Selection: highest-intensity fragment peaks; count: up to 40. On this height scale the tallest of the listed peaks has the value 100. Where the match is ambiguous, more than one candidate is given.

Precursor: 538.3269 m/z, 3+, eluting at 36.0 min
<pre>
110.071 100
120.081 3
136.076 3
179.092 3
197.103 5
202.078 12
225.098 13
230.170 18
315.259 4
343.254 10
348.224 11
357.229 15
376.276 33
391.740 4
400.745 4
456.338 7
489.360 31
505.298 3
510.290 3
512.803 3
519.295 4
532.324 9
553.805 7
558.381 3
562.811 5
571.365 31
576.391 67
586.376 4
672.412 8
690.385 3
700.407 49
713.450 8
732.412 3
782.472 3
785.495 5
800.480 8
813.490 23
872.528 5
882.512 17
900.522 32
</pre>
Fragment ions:
* 110.07 = imm. H
* 197.10 = internal SH-CO
* 225.10 = internal SH
* 230.17 = whole tag
* 315.26 = a1
* 343.25 = b1
* 348.22 = y4-H2O 2+
* 357.23 = y4 2+
* 376.28 = y1
* 391.74 = y5-H2O 2+
* 400.75 = y5 2+
* 456.34 = b2
* 489.36 = y2
* 510.29 = b7-H2O 2+
* 512.80 = y7-H2O 2+
* 519.30 = b7 2+
* 532.32 = precursor-H2O 3+
* 553.81 = b8-H2O 2+
* 558.38 = y3-H2O
* 562.81 = b8 2+
* 571.37 = b3
* 576.39 = y3
* 672.41 = a4
* 700.41 = b4
* 713.45 = y4
* 782.47 = y5-H2O
* 785.50 = a5
* 800.48 = y5
* 813.49 = b5
* 872.53 = a6
* 882.51 = b6-H2O
* 900.52 = b6
Peptide call: [+229.1629]-IIDELSHSIK[+229.1629] (99%)
Modified residues: a TMT 6/10/11-plex tag on the N-terminus and a TMT 6/10/11-plex tag on K10
Formula: C67[13C]8H127N15[15N]2O21
Calculated mass: 1611.9602 Da
Precursor mass error: -0.8 ppm
Share of listed intensity explained: 94%
Backbone bonds with an ion: 9 of 9

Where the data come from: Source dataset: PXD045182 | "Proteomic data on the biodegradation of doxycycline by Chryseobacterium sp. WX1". The origin of the sample is Chryseobacterium sp. P567. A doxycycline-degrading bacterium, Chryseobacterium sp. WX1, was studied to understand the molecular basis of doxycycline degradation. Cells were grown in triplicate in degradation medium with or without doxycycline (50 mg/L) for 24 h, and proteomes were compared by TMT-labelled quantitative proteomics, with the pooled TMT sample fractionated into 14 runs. Experimental condition: strain: WX1; material: cells; time: 24 h; medium: doxycycline degradation medium. Cleaved with trypsin. The mass spectrometer used was Orbitrap Exploris 480, with HCD as the fragmentation method.